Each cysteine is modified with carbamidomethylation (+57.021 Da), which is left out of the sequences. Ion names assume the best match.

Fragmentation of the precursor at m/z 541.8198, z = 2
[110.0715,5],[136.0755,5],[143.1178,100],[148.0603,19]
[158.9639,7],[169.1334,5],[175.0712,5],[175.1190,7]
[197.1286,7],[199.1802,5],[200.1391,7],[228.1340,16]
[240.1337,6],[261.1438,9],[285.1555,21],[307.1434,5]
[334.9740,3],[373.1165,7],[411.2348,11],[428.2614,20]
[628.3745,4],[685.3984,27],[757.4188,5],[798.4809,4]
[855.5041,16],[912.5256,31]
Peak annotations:
ion	m/z
y_1	175.1190
y_6	685.3984
y_7	798.4809
y_8	912.5256
b_3	285.1555
a_2	143.1178
int. LN-28	200.1391
int. LN	228.1340
Rank 1: GLNLKVEPGR
Match confidence: good
Chemical formula: C47H83N15O14
Theoretical neutral mass: 1081.6244 Da
Error: +0.6 ppm
Bonds covered: 4 of 9
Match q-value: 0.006
Measured neutral mass: 1081.625 Da
Stretches of unproven order: G1-L2, K5-G9

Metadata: Enzymatic digestion was performed using trypsin.